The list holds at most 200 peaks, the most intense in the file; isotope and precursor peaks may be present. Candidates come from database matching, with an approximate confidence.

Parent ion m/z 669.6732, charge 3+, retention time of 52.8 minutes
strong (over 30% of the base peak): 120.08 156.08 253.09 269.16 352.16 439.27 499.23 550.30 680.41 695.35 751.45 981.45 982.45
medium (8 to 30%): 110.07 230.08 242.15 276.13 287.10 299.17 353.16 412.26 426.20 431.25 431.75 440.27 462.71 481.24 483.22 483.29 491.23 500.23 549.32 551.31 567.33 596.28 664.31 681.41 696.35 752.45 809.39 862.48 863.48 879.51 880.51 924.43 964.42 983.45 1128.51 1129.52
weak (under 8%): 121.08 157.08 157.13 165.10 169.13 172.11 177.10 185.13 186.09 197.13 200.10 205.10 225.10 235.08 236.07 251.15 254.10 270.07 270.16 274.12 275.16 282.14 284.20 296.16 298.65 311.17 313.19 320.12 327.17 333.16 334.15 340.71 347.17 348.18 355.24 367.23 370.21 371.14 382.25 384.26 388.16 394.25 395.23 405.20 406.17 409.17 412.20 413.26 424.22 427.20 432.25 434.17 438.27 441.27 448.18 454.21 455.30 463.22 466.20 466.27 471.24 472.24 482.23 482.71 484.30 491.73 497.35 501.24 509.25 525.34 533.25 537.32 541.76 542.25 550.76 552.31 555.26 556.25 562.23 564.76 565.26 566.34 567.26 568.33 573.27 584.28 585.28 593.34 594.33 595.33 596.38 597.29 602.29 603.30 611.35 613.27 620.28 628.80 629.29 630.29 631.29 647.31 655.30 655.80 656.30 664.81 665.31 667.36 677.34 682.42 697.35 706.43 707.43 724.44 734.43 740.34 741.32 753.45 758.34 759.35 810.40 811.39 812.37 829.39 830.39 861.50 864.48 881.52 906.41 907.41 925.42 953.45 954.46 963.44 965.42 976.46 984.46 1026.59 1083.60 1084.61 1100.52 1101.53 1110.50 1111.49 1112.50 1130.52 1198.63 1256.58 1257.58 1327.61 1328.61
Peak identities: 156.08 = y1; 269.16 = y2; 382.25 = y3; 439.27 = y4; 567.33 = y5; 680.41 = y6; 340.71 = y6²⁺; 751.45 = y7; 879.51 = y8; 1026.59 = y9; 1083.60 = y10; 1198.63 = y11; 253.09 = b2; 352.16 = b3; 499.23 = b4; 596.28 = b5; 298.65 = b5²⁺; 695.35 = b6; 348.18 = b6²⁺; 809.39 = b7; 405.20 = b7²⁺; 924.43 = b8; 462.71 = b8²⁺; 981.45 = b9; 491.23 = b9²⁺; 1128.51 = b10; 564.76 = b10²⁺; 1256.58 = b11; 628.80 = b11²⁺; 1327.61 = b12; 664.31 = b12²⁺; 251.15 = y2-H2O; 550.30 = y5-NH3; 734.43 = y7-NH3; 862.48 = y8-NH3; 235.08 = b2-H2O; 334.15 = b3-H2O; 677.34 = b6-H2O; 906.41 = b8-H2O; 454.21 = b8-NH3²⁺; 963.44 = b9-H2O; 964.42 = b9-NH3; 482.71 = b9-NH3²⁺; 1110.50 = b10-H2O; 1111.49 = b10-NH3; 620.28 = b11-NH3²⁺; 655.30 = b12-H2O²⁺; 655.80 = b12-NH3²⁺; 225.10 = a2; 471.24 = a4; 667.36 = a6; 953.45 = a9; 1100.52 = a10; 157.13 = internal AL-CO; 169.13 = internal PV-CO; 172.11 = internal QA-CO; 177.10 = internal GF-CO; 185.13 = internal AL; 186.09 = internal QG; 197.13 = internal PV; 200.10 = internal QA; 205.10 = internal GF; 230.08 = internal ND; 242.15 = internal LQ; 276.13 = internal FQ; 284.20 = internal GII; 287.10 = internal NDG; 299.17 = internal LQG; 311.17 = internal PVN; 313.19 = internal QAL; 320.12 = internal DGF; 333.16 = internal GFQ; 347.17 = internal FQA; 370.21 = internal ALQG; 412.26 = internal LQGI; 426.20 = internal PVND; 434.17 = internal NDGF; 448.18 = internal DGFQ; 483.22 = internal PVNDG; 630.29 = internal PVNDGF; 110.07 = immonium H; 120.08 = immonium F; 121.08 = immonium F isotope; 157.08 = y1 isotope; 254.10 = b2 isotope; 270.16 = y2 isotope; 353.16 = b3 isotope; 413.26 = internal LQGI isotope; 427.20 = internal PVND isotope; 440.27 = y4 isotope; 463.22 = b8²⁺ isotope; 472.24 = a4 isotope; 491.73 = b9²⁺ isotope; 500.23 = b4 isotope; 501.24 = b4 2nd isotope; 551.31 = y5-NH3 isotope; 552.31 = y5-NH3 2nd isotope; 565.26 = b10²⁺ isotope; 597.29 = b5 isotope; 629.29 = b11²⁺ isotope; 631.29 = internal PVNDGF isotope; 656.30 = b12-NH3²⁺ isotope; 664.81 = b12²⁺ isotope; 665.31 = b12²⁺ 2nd isotope; 681.41 = y6 isotope; 682.42 = y6 2nd isotope; 696.35 = b6 isotope; 697.35 = b6 2nd isotope; 752.45 = y7 isotope; 753.45 = y7 2nd isotope; 810.40 = b7 isotope; 811.39 = b7 2nd isotope; 863.48 = y8-NH3 isotope; 864.48 = y8-NH3 2nd isotope; 880.51 = y8 isotope; 881.52 = y8 2nd isotope; 907.41 = b8-H2O isotope; 925.42 = b8 isotope; 954.46 = a9 isotope; 965.42 = b9-NH3 isotope; 982.45 = b9 isotope; 983.45 = b9 2nd isotope; 1084.61 = y10 isotope; 1101.53 = a10 isotope; 1112.50 = b10-NH3 isotope; 1129.52 = b10 isotope; 1130.52 = b10 2nd isotope; 1257.58 = b11 isotope; 1328.61 = b12 isotope
Match: DHVFPVNDGFQALQGIIH
Reliability: near certain
Formula: C92H135N25O26
Precursor mass error: -1.6 ppm
Bond coverage: 16 of 17
Protein match: Anthrax toxin receptor 1 (ANTXR1, Q9H6X2)
Location: 196-213
Species: Homo sapiens
Residues the ladder does not order: D1-H2

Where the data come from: The biological material was derived from Homo sapiens. Fragmentation | HCD.